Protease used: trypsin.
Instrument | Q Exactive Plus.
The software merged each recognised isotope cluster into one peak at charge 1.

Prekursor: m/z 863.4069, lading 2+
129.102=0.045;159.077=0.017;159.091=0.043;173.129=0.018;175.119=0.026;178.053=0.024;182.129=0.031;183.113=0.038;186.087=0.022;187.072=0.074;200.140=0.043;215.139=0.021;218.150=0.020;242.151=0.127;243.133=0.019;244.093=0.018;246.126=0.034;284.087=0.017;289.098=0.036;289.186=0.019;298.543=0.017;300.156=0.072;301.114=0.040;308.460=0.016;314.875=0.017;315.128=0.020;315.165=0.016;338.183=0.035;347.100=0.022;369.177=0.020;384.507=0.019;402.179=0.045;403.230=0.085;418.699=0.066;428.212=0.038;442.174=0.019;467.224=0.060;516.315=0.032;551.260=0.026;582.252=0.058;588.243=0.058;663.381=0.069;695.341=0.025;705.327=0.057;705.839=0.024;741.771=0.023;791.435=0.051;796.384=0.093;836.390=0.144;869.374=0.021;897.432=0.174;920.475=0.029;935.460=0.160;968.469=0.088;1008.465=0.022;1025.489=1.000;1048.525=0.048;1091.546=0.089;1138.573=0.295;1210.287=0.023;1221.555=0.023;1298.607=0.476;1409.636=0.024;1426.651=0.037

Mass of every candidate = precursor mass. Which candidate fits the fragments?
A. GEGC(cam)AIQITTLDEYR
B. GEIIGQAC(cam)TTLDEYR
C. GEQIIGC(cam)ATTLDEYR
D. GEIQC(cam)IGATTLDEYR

It's D: GEIQC(cam)IGATTLDEYR. Matches (b and y ions) = 11 for A, 10 for B, 12 for C and 16 for D.

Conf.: confident, 99%
Fragment annotation: 175.119 -> y1, 338.183 -> y2, 467.224 -> y3, 582.252 -> y4, 695.341 -> y5, 796.384 -> y6, 897.432 -> y7, 968.469 -> y8, 1025.489 -> y9, 1138.573 -> y10, 1298.607 -> y11, 1426.651 -> y12, 187.072 -> b2, 300.156 -> b3, 428.212 -> b4, 588.243 -> b5, 1008.465 -> y9-NH3, 1409.636 -> y12-NH3, 705.327 -> y12-NH3²⁺, 159.077 -> a2, 215.139 -> internal-TL, 242.151 -> internal-IQ, 243.133 -> internal-EI, 289.098 -> internal-QC(cam), 402.179 -> internal-IQC(cam)